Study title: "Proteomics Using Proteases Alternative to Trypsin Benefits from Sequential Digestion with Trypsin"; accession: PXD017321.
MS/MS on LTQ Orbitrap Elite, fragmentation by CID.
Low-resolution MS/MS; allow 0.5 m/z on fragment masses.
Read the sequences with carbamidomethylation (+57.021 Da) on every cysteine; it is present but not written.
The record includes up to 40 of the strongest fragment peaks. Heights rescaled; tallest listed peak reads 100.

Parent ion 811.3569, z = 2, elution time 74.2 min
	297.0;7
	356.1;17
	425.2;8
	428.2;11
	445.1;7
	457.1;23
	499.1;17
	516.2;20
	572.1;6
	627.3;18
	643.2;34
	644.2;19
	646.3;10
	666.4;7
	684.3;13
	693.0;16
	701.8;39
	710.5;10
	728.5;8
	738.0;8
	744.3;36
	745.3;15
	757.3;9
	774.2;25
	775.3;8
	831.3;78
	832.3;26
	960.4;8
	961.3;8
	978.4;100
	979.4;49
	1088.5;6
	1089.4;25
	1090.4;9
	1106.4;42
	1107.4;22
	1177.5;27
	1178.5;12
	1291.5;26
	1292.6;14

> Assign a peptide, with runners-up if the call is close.
MAQNAQFSTWTHAE (confidence 99%)

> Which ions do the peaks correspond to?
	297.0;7 none
	356.1;17 y3
	425.2;8 none
	428.2;11 b4-17
	445.1;7 b4
	457.1;23 y4
	499.1;17 b5-17
	516.2;20 b5
	572.1;6 none
	627.3;18 b6-17
	643.2;34 y5
	644.2;19 b6
	646.3;10 y11(2+)
	666.4;7 none
	684.3;13 none
	693.0;16 none
	701.8;39 none
	710.5;10 y12(2+)
	728.5;8 none
	738.0;8 b13(2+)
	744.3;36 y6
	745.3;15 y6 iso1
	757.3;9 none
	774.2;25 b7-17
	775.3;8 b7-17 iso1
	831.3;78 y7
	832.3;26 y7 iso1
	960.4;8 y8-18
	961.3;8 b9-18
	978.4;100 y8
	979.4;49 none
	1088.5;6 y9-18
	1089.4;25 y9-17
	1090.4;9 y9-17 iso1
	1106.4;42 y9
	1107.4;22 y9 iso1
	1177.5;27 y10
	1178.5;12 y10 iso1
	1291.5;26 y11
	1292.6;14 y11 iso1

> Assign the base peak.
The peak at m/z 978.4 is assigned to y8, which represents the last 8 residues (FSTWTHAE), charge 1+.

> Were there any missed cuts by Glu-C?
No, none.

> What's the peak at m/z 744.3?
Ion: y6. m/z: 744.3. Corresponds to the last 6 residues (TWTHAE), charge 1+.

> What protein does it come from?
NADP-specific glutamate dehydrogenase (gdh1, P78804), residues 381 to 394.